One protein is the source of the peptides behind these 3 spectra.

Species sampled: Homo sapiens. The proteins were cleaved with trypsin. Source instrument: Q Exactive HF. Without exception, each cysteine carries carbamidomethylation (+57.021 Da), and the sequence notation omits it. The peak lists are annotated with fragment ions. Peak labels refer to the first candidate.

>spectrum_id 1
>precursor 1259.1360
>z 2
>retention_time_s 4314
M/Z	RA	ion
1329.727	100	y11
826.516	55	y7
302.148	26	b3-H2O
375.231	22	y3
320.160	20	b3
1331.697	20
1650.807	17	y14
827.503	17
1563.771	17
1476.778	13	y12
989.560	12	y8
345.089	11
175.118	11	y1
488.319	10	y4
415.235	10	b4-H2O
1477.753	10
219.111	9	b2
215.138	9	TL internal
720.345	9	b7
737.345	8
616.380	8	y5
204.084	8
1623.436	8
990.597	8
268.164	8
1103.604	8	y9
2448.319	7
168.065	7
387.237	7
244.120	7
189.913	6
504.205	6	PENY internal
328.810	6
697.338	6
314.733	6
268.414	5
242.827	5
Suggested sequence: FATLATDFSSFPENYPIQITVR - secure, 99%

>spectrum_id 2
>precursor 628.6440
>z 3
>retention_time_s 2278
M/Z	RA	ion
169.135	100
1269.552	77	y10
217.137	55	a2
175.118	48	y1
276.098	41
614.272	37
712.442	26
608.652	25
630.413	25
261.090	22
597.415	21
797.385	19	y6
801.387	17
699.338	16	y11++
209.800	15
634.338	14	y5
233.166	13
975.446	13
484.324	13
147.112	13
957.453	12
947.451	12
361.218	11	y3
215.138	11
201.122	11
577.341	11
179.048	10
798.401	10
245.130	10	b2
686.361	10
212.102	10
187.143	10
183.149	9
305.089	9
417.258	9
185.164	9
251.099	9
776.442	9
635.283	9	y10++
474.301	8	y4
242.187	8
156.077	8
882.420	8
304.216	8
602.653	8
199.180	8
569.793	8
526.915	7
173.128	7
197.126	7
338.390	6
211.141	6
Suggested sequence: LMELKPNTCYCLSVR - secure, 99%

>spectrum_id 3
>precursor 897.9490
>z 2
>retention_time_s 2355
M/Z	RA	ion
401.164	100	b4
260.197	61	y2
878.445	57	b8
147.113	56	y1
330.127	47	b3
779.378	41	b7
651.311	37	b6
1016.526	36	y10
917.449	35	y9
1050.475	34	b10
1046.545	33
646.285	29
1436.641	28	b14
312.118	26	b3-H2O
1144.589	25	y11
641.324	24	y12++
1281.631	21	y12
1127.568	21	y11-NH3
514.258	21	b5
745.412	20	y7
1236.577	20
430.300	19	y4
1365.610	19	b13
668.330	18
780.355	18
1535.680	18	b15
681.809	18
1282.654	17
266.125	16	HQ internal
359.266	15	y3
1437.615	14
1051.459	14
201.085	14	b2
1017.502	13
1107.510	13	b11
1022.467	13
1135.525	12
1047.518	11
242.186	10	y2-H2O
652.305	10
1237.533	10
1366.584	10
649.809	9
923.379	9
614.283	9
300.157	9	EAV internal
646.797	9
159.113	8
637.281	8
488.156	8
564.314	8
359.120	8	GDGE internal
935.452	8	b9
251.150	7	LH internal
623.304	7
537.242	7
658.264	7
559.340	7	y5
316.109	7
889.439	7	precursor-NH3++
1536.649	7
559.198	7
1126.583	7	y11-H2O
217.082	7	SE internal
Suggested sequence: [Acetyl]-ASEALHQVGDGEEAVLK - secure, 99%

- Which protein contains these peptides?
  Fibronectin type III domain-containing protein 8 (FNDC8, Q8TC99).

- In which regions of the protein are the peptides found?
  ASEALHQVGDGEEAVLK (2-18), LMELKPNTCYCLSVR (245-259), FATLATDFSSFPENYPIQITVR (275-296).

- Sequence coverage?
  54/324 residues (17%).